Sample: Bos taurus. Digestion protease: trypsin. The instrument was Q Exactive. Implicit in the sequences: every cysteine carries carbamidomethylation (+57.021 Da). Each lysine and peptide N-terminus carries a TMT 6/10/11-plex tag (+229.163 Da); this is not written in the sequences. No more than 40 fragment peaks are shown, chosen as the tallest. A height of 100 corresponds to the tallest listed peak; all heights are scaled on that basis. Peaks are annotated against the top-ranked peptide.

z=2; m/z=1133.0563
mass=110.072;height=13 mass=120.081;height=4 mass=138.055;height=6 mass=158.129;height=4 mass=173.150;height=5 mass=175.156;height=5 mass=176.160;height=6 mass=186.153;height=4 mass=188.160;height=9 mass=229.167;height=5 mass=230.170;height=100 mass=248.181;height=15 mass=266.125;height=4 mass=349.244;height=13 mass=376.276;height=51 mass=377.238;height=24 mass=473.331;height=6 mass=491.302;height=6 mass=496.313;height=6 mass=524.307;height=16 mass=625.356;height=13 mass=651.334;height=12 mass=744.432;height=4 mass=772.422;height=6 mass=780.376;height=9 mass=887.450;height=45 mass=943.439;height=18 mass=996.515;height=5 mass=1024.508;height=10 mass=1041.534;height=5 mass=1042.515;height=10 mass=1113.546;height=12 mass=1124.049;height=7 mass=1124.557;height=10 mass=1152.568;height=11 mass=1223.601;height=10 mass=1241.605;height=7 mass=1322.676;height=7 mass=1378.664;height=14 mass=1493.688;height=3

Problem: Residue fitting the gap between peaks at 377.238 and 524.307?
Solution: Subtraction gives 147.069, which matches the residue mass of phenylalanine (F) (147.068).

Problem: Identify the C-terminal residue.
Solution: Lysine (K).

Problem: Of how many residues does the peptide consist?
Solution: Residues: 14.

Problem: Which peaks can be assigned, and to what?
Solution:
- 110.072: immonium H
- 120.081: immonium F
- 230.170: tag ion
- 266.125: internal-HQ
- 349.244: a1
- 376.276: y1
- 377.238: b1
- 491.302: y2
- 496.313: a2
- 524.307: b2
- 625.356: b3
- 651.334: y3
- 744.432: a4
- 772.422: b4
- 780.376: y4
- 887.450: b5
- 943.439: y5
- 996.515: a6
- 1024.508: b6
- 1042.515: y6
- 1113.546: y7
- 1124.049: precursor-H2O++
- 1124.557: precursor-H2O++ isotope
- 1152.568: b7
- 1223.601: b8
- 1241.605: y8
- 1322.676: b9
- 1378.664: y9
- 1493.688: y10

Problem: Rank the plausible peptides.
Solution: FFTFDHQAVYECDK 0.99

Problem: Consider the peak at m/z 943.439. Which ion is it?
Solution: The peak at m/z 943.439 is the ion y5, which here means the last 5 residues (YECDK), charge 1+.

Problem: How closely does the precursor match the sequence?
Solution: The error is +0.1 ppm, given a calculated m/z of 1133.0562.

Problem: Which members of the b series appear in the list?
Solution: b1, b2, b3, b4, b5, b6, b7, b8 and b9.

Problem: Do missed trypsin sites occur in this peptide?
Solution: No site was missed.